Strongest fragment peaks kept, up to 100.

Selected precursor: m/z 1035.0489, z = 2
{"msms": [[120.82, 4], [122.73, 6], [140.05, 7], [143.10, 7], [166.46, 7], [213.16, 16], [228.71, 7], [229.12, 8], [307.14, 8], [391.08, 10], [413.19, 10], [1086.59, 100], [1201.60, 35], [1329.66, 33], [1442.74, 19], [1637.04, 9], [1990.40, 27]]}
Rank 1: VLVEWLQDPTQELELTR
Estimated probability: 0.90
Runners-up: none found
Mass error: -0.4 ppm | Matched intensity: 67% | Bonds covered: 5 of 16 | Protein match: Protein farnesyltransferase/geranylgeranyltransferase type-1 subunit alpha (LOC113498340, A0A7E5W1G5) | Residues: 122-138 | Taxon: Trichoplusia ni | Precursor neutral mass: 2068.083 Da | Residues the ladder does not order: V1-L2, V3-W5, P9-R17
Fragment assignments: [(1086.59, "y9"), (1201.60, "y10"), (1329.66, "y11"), (1442.74, "y12"), (213.16, "b2"), (229.12, "internal VE")]

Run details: The study covers Spodoptera frugiperda and Trichoplusia ni. Recorded for this sample: strain: High Five; material: cells; extract: tryptic peptides, high pH reversed-phase prefractionated; method: MaxQuant Andromeda peak list, HCD FTMS. Proteolysis: trypsin. Note that fragments of known charge are reported as if singly charged.